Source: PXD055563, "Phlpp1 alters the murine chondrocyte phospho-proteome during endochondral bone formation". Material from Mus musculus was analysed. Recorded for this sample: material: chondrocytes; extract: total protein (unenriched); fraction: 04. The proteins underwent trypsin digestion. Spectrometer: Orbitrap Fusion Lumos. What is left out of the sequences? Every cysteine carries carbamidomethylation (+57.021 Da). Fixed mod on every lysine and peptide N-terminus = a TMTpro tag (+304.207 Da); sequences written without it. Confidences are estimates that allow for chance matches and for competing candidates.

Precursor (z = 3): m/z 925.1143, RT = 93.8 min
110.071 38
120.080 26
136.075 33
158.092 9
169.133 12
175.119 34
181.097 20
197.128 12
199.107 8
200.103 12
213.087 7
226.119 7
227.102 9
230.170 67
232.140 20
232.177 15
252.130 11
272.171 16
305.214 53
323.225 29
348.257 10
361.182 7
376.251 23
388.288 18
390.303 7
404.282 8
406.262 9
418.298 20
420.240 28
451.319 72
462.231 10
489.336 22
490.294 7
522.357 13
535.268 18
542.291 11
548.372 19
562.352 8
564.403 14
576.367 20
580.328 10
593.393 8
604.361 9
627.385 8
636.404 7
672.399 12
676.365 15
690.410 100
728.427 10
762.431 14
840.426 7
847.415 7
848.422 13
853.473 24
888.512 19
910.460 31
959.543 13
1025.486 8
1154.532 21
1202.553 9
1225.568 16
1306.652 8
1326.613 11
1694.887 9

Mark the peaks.
136.075	imm Y
158.092	y1-NH3
175.119	y1
181.097	y3++
199.107	PT internal
200.103	AQ internal
232.140	y2
305.214	intact tag
348.257	a1
361.182	y3
376.251	b1
462.231	y4
489.336	b2
548.372	a3
576.367	b3
672.399	b4-H2O
676.365	y6
690.410	b4
888.512	b6
910.460	y8
959.543	b7
1025.486	y9
1154.532	y10
1225.568	y11
1326.613	y12

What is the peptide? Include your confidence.
ALSNPTAQAECTAEDAYTLTEGR
Estimated confidence: near certain, 99%

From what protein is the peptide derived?
NAD-dependent malic enzyme, mitochondrial (Me2, Q99KE1), residues 418 to 440.

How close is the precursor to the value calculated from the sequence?
Taking 925.1138 as the calculated m/z, the error equals +0.5 ppm.

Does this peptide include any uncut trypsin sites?
Zero missed sites.

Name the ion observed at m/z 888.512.
m/z: 888.512 | Ion: b6 | Description: the first 6 residues (ALSNPT), charge 1+